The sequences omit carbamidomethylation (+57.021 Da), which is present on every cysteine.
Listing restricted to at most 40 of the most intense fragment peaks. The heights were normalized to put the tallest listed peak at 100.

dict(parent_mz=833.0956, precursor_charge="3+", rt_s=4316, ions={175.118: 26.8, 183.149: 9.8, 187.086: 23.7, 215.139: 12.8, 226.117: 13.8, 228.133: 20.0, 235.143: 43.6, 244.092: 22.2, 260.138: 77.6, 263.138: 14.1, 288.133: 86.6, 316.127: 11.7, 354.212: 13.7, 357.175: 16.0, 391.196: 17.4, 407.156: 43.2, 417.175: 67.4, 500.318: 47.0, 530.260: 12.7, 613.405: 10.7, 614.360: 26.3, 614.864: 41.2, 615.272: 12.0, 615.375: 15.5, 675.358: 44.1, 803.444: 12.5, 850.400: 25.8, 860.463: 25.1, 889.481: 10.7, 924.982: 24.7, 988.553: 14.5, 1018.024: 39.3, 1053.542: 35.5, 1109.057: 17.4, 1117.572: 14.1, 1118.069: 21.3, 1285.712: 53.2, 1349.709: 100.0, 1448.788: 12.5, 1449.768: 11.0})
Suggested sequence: TWEILNEYVPTYVM[Oxidation]ELPQKK, probable
Elemental formula: C116H177N25O34S; Error: +1.6 ppm; Backbone bonds with an ion: 9 of 19; Residues the ladder does not order: T1-W2, L5-Y8, P10-Y12, M14-E15, P17-K20
Labelled peaks:
mz,ion
500.32,y4
613.41,y5
889.48,y7
988.55,y8
1349.71,y11
675.36,y11^2
1448.79,y12
288.13,b2
417.18,b3
530.26,b4
1285.71,y11-CH4SO
260.14,a2
226.12,PQ internal
228.13,LN internal
235.14,YV-CO internal
244.09,NE internal
263.14,YV internal
316.13,WE internal
354.21,PQK internal
357.18,LNE internal
407.16,NEY internal

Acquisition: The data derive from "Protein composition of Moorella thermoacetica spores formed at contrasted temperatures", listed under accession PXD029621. The sample material stems from Moorella thermoacetica ATCC 39073. Conditions of this sample: strain: ATCC 39073; material: spores; treatment: sporulation at 55 °C; medium: meat liver agar; extract: total spore protein extract. Protein cleavage by trypsin. The instrument in this experiment was Exactive Plus; ions were fragmented by HCD.